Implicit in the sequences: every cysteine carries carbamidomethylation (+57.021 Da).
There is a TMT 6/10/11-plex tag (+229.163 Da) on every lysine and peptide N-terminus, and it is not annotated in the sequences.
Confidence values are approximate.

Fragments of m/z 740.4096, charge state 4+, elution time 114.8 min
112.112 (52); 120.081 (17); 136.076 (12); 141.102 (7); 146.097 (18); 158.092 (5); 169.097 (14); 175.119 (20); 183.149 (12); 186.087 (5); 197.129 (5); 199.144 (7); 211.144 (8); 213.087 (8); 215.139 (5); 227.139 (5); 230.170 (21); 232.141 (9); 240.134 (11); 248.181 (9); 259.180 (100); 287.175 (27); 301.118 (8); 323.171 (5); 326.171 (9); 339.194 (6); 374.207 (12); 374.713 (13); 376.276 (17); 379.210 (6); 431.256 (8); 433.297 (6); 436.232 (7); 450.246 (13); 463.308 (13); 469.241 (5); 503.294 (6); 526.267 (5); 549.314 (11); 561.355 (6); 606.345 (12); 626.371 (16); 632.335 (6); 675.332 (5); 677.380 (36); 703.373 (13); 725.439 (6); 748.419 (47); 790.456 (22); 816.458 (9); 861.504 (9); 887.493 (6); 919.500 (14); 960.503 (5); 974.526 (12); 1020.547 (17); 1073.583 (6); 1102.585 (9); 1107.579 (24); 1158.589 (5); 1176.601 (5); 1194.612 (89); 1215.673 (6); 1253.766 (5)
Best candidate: YAAAAALETLAPAATQLQSAIAETLNR
Est. probability: 99%
Mods: only the fixed ones
Elemental formula: C127[13C]4H217N34[15N]O42
Share of listed intensity explained: 27%
Bonds covered: 13 of 26
Peak labels: {"175.119": "y1", "503.294": "y4", "632.335": "y5", "703.373": "y6", "816.458": "y7", "887.493": "y8", "974.526": "y9", "1102.585": "y10", "1215.673": "y11", "606.345": "b4", "677.380": "b5", "748.419": "b6", "861.504": "b7", "158.092": "y1-NH3", "1073.583": "b9-H2O", "240.134": "int. APA", "469.241": "int. PAATQ", "136.076": "imm. Y", "230.170": "tag ion"}

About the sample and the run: Sampled organism(s): Synechococcus elongatus PCC 7942 = FACHB-805. Sample conditions: strain: PCC 7942. Protein digestion was performed with trypsin. The instrument in this experiment was Q Exactive HF.